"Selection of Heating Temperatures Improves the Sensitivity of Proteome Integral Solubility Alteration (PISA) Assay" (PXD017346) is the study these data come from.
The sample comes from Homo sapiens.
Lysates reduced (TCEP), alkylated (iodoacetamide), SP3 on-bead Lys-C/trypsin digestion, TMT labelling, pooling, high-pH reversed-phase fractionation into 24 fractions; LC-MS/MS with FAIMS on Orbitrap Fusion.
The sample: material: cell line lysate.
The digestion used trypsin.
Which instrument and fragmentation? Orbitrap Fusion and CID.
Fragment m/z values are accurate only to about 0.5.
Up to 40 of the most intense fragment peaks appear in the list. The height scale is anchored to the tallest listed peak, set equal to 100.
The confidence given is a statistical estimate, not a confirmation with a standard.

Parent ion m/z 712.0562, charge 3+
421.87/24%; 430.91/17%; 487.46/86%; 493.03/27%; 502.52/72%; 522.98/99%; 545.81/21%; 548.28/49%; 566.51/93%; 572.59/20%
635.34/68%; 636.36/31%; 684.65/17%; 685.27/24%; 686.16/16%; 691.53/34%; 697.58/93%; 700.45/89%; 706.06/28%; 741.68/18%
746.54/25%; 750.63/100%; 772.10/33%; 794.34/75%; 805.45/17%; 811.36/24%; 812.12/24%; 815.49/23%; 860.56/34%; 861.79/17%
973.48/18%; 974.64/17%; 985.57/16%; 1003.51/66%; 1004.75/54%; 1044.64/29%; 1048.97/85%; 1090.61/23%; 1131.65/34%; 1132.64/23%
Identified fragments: y4 = 548.28; y5 = 635.34; y7 = 805.45; y9 = 1003.51; y9²⁺ = 502.52; y10 = 1090.61; y10²⁺ = 545.81; b6 = 860.56; b6²⁺ = 430.91; b7 = 973.48; b8 = 1044.64; b9 = 1131.65; b9²⁺ = 566.51; b13²⁺ = 750.63; b14²⁺ = 794.34; y9-H2O = 985.57; b13-H2O²⁺ = 741.68; p-H2O³⁺ = 706.06; y5 iso1 = 636.36; b9 iso1 = 1132.64
Candidate sequences:
  (+229.16)-MNANSLLASPTGLSPYLR, probability 90%
Modified residues: a TMT 6/10/11-plex tag on the N-terminus | Calculated monoisotopic mass: 2133.1455 Da | Intensity explained: 50% | Bonds covered: 7 of 17 | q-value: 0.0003 | Precursor neutral mass: 2133.147 Da | Order taken from the database: M1-L6, P10-T11, G12-L13, P15-R18